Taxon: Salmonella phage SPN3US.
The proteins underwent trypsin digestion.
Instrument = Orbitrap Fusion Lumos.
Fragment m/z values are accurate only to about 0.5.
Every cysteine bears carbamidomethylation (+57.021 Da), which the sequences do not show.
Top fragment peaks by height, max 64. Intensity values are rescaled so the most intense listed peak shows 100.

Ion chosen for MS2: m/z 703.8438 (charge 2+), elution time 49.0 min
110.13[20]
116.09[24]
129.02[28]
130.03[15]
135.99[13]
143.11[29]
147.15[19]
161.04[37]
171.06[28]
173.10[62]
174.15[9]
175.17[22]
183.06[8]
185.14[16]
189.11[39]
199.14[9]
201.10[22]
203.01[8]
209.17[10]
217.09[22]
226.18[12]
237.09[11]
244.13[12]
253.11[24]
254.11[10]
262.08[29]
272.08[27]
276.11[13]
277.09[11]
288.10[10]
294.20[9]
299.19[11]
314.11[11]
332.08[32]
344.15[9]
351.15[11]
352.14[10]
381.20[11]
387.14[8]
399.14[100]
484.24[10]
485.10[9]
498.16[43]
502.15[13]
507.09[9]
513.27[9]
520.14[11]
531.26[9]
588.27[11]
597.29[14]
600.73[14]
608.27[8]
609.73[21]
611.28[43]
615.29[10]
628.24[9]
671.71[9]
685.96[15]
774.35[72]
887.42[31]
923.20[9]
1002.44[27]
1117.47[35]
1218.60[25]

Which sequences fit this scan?
STTDDLYLVHDK (0.99)

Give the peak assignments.
- y1, 147.15
- y3, 399.14
- y4, 498.16
- y5, 611.28
- y6, 774.35
- y7, 887.42
- y8, 1002.44
- y9, 1117.47
- y10, 1218.60
- y10²⁺, 609.73
- b2, 189.11
- b5, 520.14
- y1-H2O, 129.02
- b2-H2O, 171.06
- b3-H2O, 272.08
- b4-H2O, 387.14
- b5-H2O, 502.15
- b6-H2O, 615.29
- a2, 161.04
- y2 or a3, 262.08
- immonium H, 110.13
- immonium Y, 135.99

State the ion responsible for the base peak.
m/z 399.14 is identified as y3, representing the last 3 residues (HDK), charge 1+.

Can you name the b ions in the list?
b2 and b5.